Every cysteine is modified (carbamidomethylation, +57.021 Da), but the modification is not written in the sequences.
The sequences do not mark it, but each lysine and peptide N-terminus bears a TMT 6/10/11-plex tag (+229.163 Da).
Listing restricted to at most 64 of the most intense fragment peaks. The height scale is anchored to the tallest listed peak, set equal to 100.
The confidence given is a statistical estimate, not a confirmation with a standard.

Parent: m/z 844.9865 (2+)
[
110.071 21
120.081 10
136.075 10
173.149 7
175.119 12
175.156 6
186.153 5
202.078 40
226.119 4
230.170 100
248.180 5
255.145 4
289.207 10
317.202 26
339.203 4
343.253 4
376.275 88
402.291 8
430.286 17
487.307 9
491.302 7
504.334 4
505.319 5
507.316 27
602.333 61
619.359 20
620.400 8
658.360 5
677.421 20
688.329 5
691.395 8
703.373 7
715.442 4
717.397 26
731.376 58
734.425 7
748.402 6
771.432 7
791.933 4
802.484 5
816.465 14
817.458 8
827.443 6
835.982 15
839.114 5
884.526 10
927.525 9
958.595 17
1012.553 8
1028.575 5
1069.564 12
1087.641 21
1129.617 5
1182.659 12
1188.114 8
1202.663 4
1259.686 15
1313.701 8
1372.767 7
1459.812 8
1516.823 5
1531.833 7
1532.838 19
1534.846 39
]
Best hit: SIGDELPAGIMK (confidence 99%)
Modified residues: only the fixed ones | Chemical formula: C69[13C]8H131N15[15N]2O22S | Theoretical neutral mass: 1687.9584 Da | Precursor mass error: +0.0 ppm | Bond coverage: 9 of 11 | Precursor neutral mass: 1687.958 Da | Order not fixed by the main ion series: L6-A8
Fragment ions: tag ion = 230.170 | y1 = 376.275 | b4 = 602.333 | b5 = 731.376 | y2 = 507.316 | b1 = 317.202 | y8 = 1087.641 | y4 = 677.421 | b2 = 430.286 | y7 = 958.595 | p-H2O++ = 835.982 | y10 = 1259.686 | b9 = 1069.564 | b10 = 1182.659 | a1 = 289.207 | b3 = 487.307 | a2 = 402.291 | b8 = 1012.553 | b11 = 1313.701 | y3 = 620.400 | y11 = 1372.767 | int LPAG = 339.203 | y9 = 1202.663 | int PAG = 226.119

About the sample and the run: Organism of origin: Chryseobacterium sp. P567. Sample conditions: strain: WX1; material: cells; time: 24 h; medium: doxycycline degradation medium. The digest was prepared with trypsin. The instrument in this experiment was Orbitrap Exploris 480; ions were fragmented by HCD.